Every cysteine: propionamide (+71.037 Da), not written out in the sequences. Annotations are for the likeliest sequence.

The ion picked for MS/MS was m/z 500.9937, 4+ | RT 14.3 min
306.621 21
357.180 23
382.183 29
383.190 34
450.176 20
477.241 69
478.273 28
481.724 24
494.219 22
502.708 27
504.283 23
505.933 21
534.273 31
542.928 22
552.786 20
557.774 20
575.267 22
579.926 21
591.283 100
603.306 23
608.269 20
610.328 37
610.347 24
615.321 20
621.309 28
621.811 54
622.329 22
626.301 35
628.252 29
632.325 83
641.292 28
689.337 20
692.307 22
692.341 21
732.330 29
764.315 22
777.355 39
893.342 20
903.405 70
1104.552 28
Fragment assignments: 632.325 [y5], 1104.552 [y9], 552.786 [y9^2+], 621.309 [y10^2+], 591.283 [y14^3+]
Proposed peptides:
1. TQEQCVHNETKNELEK	90%
Modified residues: only the fixed ones
Formula: C81H133N25O32S
Monoisotopic mass: 1999.9269 Da
Precursor mass error: +9.4 ppm
Share of listed intensity explained: 21%
Cleavages seen: 4 of 15
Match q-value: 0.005
Source protein: Dynamin-like GTPase OPA1, mitochondrial (OPA1, O60313)
Location: 782-797
Measured neutral mass: 1999.946 Da

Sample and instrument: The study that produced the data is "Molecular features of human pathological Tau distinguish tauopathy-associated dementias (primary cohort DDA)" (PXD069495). Source organism: Homo sapiens. Sample details: material: cerebral cortex; clinical group: chronic traumatic encephalopathy; extract: sarkosyl-insoluble fraction. Protease: trypsin. MS used: timsTOF Pro.